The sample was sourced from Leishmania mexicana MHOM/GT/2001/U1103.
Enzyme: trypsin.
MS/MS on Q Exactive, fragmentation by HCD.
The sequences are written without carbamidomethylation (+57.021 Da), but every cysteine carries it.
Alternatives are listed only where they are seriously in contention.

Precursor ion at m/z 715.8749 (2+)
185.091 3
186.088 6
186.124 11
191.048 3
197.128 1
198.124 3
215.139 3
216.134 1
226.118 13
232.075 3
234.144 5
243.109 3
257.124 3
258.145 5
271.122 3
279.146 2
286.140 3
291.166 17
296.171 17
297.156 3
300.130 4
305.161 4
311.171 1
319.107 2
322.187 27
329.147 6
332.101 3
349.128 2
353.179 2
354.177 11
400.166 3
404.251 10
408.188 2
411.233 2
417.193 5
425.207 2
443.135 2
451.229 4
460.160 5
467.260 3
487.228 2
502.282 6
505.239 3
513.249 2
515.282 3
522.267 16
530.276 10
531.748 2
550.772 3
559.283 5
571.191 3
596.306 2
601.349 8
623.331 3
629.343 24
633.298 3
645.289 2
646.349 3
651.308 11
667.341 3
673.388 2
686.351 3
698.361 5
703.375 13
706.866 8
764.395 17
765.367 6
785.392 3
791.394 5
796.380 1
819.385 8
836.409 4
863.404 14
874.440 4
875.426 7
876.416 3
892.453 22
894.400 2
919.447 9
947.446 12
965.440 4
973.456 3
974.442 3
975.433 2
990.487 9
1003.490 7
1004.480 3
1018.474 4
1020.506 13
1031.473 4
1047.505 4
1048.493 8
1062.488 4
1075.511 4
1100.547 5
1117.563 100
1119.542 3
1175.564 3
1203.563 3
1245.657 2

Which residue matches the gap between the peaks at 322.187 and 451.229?
A residue mass of 129.043, that of glutamate (E), matches the observed gap of 129.042.

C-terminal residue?
Arginine, i.e. R.

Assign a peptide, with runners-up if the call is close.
{"QGKPQQLEAEFR": "confident"}

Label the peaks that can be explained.
1117.56 = y9 | 322.19 = y2 | 892.45 = y7 | 764.40 = y6 | 296.17 = b3-H2O | 522.27 = y4 | 226.12 = int(PQ) | 1020.51 = y8 | 651.31 = y5 | 354.18 = int(PQQ) | 186.12 = int(GK) | 706.87 = precursor-H2O²⁺ | 1003.49 = y8-NH3 | 875.43 = y7-NH3 | 186.09 = b2 | 1100.55 = y9-NH3 | 559.28 = y9²⁺ | 305.16 = y2-NH3 | 451.23 = y3 | 874.44 = y7-H2O | 198.12 = int(PQ-CO) | 257.12 = int(QQ) | 633.30 = y5-H2O | 467.26 = int(PQQL) | 623.33 = y10²⁺ | 550.77 = y9-NH3²⁺ | 297.16 = b3-NH3 | 505.24 = y4-NH3 | 667.34 = b6 | 596.31 = int(PQQLE) | 411.23 = b4 | 1245.66 = y10

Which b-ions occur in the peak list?
b2, b4 and b6.

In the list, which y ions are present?
y2, y3, y4, y5, y6, y7, y8, y9 and y10.

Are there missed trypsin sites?
Missed sites: 0.